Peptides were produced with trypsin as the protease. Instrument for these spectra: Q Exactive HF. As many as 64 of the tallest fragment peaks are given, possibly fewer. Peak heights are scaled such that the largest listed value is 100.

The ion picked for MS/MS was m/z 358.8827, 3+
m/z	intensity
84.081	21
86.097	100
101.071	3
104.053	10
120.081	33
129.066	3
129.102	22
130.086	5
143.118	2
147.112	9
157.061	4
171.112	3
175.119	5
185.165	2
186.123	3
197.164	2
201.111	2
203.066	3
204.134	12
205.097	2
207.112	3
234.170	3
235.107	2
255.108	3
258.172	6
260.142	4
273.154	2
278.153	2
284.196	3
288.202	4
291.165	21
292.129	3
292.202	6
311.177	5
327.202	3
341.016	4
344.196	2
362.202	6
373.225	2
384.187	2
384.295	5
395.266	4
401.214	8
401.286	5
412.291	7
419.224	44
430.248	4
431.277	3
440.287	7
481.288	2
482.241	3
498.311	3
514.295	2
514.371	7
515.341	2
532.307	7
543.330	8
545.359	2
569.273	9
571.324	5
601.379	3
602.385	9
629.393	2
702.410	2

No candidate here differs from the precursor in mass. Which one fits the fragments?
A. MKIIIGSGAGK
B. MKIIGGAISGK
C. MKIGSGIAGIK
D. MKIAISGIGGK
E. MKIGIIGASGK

E
Totals of matched b and y ions: 6 for A, 8 for B, 6 for C, 5 for D and 11 for E.

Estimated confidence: 0.99
What each peak is: {"immonium L/I": 86.10, "y5": 419.22, "y1-H2O": 129.10, "immonium K-NH3": 84.08, "y3": 291.17, "y2": 204.13, "immonium M": 104.05, "y1": 147.11, "y5-H2O": 401.21, "b5": 543.33, "y6": 532.31, "int KIGI": 412.29, "y4": 362.20, "y1-NH3": 130.09, "b2": 260.14, "b4": 430.25, "y2-H2O": 186.12, "int GA": 129.07, "b4-NH3++": 207.11, "int GA-CO": 101.07, "int IGI": 284.20, "int IG": 171.11, "y6-H2O": 514.30, "int IG-CO": 143.12, "y3-H2O": 273.15, "y8": 702.41, "y5-H2O++": 201.11, "b3": 373.23}